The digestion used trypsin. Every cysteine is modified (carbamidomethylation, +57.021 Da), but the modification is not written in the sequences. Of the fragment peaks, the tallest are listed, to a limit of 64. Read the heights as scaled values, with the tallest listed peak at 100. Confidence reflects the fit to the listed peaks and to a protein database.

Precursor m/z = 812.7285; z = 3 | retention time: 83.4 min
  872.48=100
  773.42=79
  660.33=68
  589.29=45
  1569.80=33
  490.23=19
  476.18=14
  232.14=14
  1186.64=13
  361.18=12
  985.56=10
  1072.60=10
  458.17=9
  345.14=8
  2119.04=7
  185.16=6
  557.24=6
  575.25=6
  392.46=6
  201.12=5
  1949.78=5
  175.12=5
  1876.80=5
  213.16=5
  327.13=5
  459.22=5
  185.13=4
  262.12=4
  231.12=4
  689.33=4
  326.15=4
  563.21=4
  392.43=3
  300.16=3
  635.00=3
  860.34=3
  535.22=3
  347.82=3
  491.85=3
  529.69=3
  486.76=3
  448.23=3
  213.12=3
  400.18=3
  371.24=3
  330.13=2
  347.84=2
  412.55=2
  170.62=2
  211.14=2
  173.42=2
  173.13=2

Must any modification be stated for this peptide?
None.

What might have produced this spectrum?
SAADMVLADDNFNSIVLAVEEGR
Assignment confidence: 99%

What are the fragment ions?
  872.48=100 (y8)
  773.42=79 (y7)
  660.33=68 (y6)
  589.29=45 (y5)
  1569.80=33 (?)
  490.23=19 (y4)
  476.18=14 (b5)
  232.14=14 (y2)
  1186.64=13 (y11)
  361.18=12 (y3)
  985.56=10 (y9)
  1072.60=10 (y10)
  458.17=9 (b5-H2O)
  345.14=8 (b4)
  2119.04=7 (?)
  185.16=6 (internal VL-CO)
  557.24=6 (b6-H2O)
  575.25=6 (b6)
  392.46=6 (?)
  201.12=5 (internal SI)
  1949.78=5 (?)
  175.12=5 (y1)
  1876.80=5 (?)
  213.16=5 (internal VL)
  327.13=5 (b4-H2O)
  459.22=5 (?)
  185.13=4 (internal LA)
  262.12=4 (internal NF)
  231.12=4 (internal MV)
  689.33=4 (?)
  326.15=4 (?)
  563.21=4 (?)
  392.43=3 (?)
  300.16=3 (internal LAD)
  635.00=3 (?)
  860.34=3 (?)
  535.22=3 (?)
  347.82=3 (?)
  491.85=3 (?)
  529.69=3 (?)
  486.76=3 (?)
  448.23=3 (?)
  213.12=3 (?)
  400.18=3 (?)
  371.24=3 (?)
  330.13=2 (?)
  347.84=2 (?)
  412.55=2 (?)
  170.62=2 (?)
  211.14=2 (?)
  173.42=2 (?)
  173.13=2 (internal SI-CO)

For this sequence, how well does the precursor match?
Calculated m/z: 812.7286; error: -0.1 ppm.

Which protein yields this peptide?
Calcium-transporting ATPase (A0A5K4EN06), residues 738 to 760; it is shared, with other genes numbering 2.

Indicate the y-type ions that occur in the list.
y1, y2, y3, y4, y5, y6, y7, y8, y9, y10 and y11.

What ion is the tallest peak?
m/z 872.48: y8, the last 8 residues (VLAVEEGR), charge 1+.